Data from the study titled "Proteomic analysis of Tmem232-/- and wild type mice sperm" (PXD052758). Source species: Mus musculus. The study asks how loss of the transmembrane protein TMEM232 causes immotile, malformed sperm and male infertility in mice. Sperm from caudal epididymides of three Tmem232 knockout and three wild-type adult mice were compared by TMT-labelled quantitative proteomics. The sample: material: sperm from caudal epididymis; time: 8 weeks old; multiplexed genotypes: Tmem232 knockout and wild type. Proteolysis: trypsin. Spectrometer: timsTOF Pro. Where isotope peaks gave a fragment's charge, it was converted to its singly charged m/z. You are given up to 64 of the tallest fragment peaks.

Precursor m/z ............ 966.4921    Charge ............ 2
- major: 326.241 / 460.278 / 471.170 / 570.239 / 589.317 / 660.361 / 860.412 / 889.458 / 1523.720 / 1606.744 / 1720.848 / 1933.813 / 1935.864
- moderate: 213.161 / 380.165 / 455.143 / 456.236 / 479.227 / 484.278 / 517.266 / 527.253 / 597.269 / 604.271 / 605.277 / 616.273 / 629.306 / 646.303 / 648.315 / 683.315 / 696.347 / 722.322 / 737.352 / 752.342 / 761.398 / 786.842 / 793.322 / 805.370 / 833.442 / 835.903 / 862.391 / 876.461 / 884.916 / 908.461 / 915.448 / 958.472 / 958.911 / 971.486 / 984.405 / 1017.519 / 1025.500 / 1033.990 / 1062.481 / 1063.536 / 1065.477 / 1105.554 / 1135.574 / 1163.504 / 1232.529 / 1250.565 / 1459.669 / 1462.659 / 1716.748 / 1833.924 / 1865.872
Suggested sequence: VLLFSDGNS(-h2o)QGATAEAIEK
Confidence in the match: 0.35
Close rivals: VLLFSD(-h2o)GNSQGATAEAIEK (confidence 0.30); VLLFS(-h2o)DGNSQGATAEAIEK (confidence 0.25)
Taxon: Mus musculus
Fragment ions (best match):
| m/z | ion |
|---|---|
| 213.161 | b2+ |
| 326.241 | b3+ |
| 460.278 | y4+ |
| 589.317 | y5+ |
| 629.306 | y13++ |
| 660.361 | y6+ |
| 761.398 | y7+ |
| 860.412 | y17++ |
| 889.458 | y9+ |
| 915.448 | b9+ |
| 1017.519 | y10+ |
| 1025.500 | b10-H2O+ |
| 1459.669 | y15+ |
| 1606.744 | y16+ |